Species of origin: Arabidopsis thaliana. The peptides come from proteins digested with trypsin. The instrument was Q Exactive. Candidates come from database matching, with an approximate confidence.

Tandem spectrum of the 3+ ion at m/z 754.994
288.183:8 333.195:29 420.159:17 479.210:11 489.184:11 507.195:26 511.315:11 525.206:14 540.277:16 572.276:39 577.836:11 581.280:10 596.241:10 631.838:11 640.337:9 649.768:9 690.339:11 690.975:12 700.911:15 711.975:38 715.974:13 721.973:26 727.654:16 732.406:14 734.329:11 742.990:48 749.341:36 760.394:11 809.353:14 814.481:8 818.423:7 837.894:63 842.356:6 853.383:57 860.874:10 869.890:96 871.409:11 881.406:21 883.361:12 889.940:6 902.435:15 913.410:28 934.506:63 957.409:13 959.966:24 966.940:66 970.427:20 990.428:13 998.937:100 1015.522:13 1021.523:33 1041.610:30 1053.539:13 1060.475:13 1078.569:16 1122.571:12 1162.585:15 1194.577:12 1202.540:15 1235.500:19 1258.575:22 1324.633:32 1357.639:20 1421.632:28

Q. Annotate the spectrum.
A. 333.195 -> y2, 420.159 -> b4-H2O, 507.195 -> b5-H2O, 525.206 -> b5, 540.277 -> y8-CH4SO++, 572.276 -> y8++, 581.280 -> y4, 596.241 -> PGYYD internal, 749.341 -> y5-H2O, 837.894 -> y13-CH4SO++, 842.356 -> b8, 860.874 -> y13-H2O++, 869.890 -> y13++, 881.406 -> y14-CH4SO++, 883.361 -> b15-H2O++, 913.410 -> y14++, 966.940 -> y16-CH4SO++, 970.427 -> y15++, 990.428 -> y16-NH3++, 998.937 -> y16++, 1194.577 -> y9-CH4SO, 1258.575 -> y9, 1357.639 -> y10-CH4SO, 1421.632 -> y10

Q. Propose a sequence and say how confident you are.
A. EHGNSPGYYDGRYWTM(+15.99)WK
Confidence: 0.99
Next best: nothing close

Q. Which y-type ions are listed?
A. y2, y4, y8, y9, y10, y13, y14, y15 and y16.

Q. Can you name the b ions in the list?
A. b5 and b8.

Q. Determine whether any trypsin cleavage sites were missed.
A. The enzyme failed to cut after R12, giving a count of 1.

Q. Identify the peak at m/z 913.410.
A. Assignment for m/z 913.410: y14++, i.e. the last 14 residues (SPGYYDGRYWTMWK), charge 2+.